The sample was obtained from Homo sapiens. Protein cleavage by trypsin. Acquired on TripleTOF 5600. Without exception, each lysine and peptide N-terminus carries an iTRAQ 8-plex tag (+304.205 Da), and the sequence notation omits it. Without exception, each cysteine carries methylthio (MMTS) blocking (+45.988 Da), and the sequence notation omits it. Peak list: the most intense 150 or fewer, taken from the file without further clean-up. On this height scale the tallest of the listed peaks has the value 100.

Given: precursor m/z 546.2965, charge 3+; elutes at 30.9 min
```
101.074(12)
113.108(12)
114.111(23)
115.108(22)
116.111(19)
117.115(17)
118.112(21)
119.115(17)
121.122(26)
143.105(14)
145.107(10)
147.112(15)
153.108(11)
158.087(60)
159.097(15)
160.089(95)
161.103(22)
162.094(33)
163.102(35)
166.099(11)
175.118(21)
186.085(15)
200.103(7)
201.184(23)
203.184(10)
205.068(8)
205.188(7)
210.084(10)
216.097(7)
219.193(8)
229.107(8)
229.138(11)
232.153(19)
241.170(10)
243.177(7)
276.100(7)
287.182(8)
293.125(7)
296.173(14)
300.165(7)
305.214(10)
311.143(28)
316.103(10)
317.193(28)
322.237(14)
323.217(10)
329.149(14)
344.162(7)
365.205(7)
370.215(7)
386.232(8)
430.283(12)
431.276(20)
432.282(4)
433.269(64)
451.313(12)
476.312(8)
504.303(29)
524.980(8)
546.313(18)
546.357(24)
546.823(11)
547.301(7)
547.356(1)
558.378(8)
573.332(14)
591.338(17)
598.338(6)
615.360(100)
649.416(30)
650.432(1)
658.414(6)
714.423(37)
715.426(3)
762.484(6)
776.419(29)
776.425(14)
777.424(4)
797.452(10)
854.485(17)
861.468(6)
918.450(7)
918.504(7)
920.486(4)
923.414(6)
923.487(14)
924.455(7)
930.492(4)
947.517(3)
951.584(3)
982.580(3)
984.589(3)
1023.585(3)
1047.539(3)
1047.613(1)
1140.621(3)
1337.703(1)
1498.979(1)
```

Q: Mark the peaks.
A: 615.360 is y6, 433.269 is b1, 714.423 is y7, 504.303 is b2, 776.419 is b5, 317.193 is y3, 121.122 is tag reporter, 114.111 is tag reporter, 115.108 is tag reporter, 175.118 is y1, 118.112 is tag reporter, 116.111 is tag reporter, 117.115 is tag reporter, 119.115 is tag reporter, 854.485 is y9-64, 591.338 is b3, 159.097 is y3^2, 573.332 is b3-18, 430.283 is y4, 113.108 is tag reporter, 305.214 is whole tag, 476.312 is a2, 300.165 is y3-17, 598.338 is y6-17, 861.468 is y8, 777.424 is b5 iso1, 715.426 is y7 iso1

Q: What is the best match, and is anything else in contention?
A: QASQGM[Oxidation]VGQLAAR - very strong

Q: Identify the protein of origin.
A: RuvB-like 2 (RUVBL2, Q9Y230), residues 41 to 53.